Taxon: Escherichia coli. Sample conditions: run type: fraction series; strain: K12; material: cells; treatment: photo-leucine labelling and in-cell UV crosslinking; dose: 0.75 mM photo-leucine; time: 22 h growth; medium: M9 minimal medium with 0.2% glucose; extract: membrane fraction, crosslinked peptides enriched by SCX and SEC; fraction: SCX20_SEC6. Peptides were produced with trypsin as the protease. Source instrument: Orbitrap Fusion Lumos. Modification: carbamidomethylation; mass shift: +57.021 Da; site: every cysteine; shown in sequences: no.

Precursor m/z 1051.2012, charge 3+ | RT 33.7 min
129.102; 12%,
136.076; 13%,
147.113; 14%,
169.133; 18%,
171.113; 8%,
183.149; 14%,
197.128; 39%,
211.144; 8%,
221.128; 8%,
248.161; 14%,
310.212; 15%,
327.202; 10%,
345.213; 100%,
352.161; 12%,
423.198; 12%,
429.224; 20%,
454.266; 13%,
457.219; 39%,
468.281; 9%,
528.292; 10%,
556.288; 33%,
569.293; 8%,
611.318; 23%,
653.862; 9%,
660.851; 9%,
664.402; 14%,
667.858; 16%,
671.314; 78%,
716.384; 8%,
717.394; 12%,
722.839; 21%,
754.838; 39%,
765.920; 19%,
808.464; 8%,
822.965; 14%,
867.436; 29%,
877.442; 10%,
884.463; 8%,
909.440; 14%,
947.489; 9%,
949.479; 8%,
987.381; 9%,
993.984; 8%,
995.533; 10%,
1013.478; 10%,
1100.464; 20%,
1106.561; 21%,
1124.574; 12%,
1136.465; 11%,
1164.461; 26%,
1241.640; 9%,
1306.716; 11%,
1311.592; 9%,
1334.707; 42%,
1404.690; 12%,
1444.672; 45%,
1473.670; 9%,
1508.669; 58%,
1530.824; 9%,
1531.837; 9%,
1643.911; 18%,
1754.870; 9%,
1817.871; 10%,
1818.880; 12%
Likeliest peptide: TFAHVDPVKEPIPVIPTCHYMM(+15.99)GGIPTK - about even, 55%; alternatively TFAHVDPVKEPIPVIPTCHYM(+15.99)MGGIPTK - about even, 45%
Positional isomers that this scan does not fully resolve.
Protein match: Succinate dehydrogenase flavoprotein subunit (sdhA, P0AC43)
Organism: Escherichia coli
Neutral mass: 3150.582 Da
Assigned peaks (best match):
| m/z | ion |
|---|---|
| 129.102 | y1-H2O |
| 136.076 | imm. Y |
| 147.113 | y1 |
| 169.133 | int(PV-CO) |
| 171.113 | int(GI) |
| 183.149 | int(PI-CO) |
| 197.128 | int(PV) |
| 211.144 | int(PI) |
| 221.128 | a2 |
| 248.161 | y2 |
| 310.212 | int(IPV) |
| 327.202 | y3-H2O |
| 345.213 | y3 |
| 352.161 | int(HVD) |
| 423.198 | int(AHVD) |
| 429.224 | a4 |
| 454.266 | int(PVKE) |
| 457.219 | b4 |
| 468.281 | int(KEPI) |
| 528.292 | a5 |
| 556.288 | b5 |
| 611.318 | b11++ |
| 664.402 | int(PVKEPI) |
| 667.858 | b12++ |
| 671.314 | b6 |
| 716.384 | b13++ |
| 722.839 | y13-CH4SO++ |
| 754.838 | y13++ |
| 765.920 | b14++ |
| 867.436 | b8 |
| 877.442 | y16-CH4SO++ |
| 909.440 | y16++ |
| 949.479 | y9-CH4SO |
| 995.533 | b9 |
| 1013.478 | y9 |
| 1106.561 | b10-H2O |
| 1124.574 | b10 |
| 1306.716 | a12 |
| 1334.707 | b12 |
| 1444.672 | y13-CH4SO |
| 1508.669 | y13 |
| 1530.824 | b14 |
| 1531.837 | b14 13C |
| 1643.911 | b15 |
| 1817.871 | y16 |
| 1818.880 | y16 13C |